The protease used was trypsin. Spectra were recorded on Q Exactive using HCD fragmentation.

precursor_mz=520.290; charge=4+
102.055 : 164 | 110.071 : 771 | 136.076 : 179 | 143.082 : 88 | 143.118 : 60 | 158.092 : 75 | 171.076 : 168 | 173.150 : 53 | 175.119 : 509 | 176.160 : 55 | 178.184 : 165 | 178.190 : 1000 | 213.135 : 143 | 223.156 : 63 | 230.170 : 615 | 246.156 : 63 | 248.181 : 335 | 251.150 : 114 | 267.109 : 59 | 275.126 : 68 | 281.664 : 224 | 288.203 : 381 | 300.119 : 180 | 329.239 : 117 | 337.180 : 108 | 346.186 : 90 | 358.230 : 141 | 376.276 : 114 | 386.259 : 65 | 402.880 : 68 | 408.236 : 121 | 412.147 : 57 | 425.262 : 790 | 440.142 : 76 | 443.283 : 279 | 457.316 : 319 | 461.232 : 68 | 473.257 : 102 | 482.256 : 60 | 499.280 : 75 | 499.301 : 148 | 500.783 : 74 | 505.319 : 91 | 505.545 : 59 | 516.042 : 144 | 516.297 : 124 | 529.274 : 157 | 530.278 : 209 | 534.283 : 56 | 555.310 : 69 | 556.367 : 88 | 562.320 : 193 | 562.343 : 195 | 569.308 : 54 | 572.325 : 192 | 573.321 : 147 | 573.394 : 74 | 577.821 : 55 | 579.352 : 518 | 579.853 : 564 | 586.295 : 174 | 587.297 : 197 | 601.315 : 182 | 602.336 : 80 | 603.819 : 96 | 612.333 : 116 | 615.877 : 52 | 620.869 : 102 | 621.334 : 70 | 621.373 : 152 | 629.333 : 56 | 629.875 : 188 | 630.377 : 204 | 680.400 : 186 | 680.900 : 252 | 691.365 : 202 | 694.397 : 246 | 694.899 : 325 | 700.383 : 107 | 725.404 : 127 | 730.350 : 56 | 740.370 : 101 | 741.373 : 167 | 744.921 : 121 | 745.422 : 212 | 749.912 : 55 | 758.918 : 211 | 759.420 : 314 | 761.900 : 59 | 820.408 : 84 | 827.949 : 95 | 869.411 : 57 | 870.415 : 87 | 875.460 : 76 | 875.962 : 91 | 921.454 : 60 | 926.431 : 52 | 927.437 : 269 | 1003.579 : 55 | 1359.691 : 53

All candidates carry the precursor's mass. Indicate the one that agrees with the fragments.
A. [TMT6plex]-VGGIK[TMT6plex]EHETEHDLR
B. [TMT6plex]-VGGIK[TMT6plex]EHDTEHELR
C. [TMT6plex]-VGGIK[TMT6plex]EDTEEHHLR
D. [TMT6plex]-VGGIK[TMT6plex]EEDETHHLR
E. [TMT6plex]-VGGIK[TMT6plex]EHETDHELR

C

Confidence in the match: confident
Fragment assignments:
425.26 y3+
110.07 H immonium
230.17 cleaved tag
579.85 b7++ isotope
579.35 b7++
175.12 y1+
288.20 y2+
694.90 b9++ isotope
457.32 b5++
759.42 b10++ isotope
443.28 b3+
694.40 b9++
281.66 y4++
758.92 b10++
630.38 b8++ isotope
691.37 y5+
562.32 y4+
629.88 b8++
102.06 E immonium
621.37 b8-H2O++ isotope
213.14 y3++
408.24 y3-NH3+
329.24 b1+
337.18 y5-H2O++
620.87 b8-H2O++
875.96 y13++ isotope
346.19 y5++
556.37 b4+
820.41 y6+
602.34 int K[TMT6plex]ED
875.46 y13++
158.09 y1-NH3+
461.23 y7++
386.26 b2+
921.45 y7+
761.90 y10++
749.91 b10-H2O++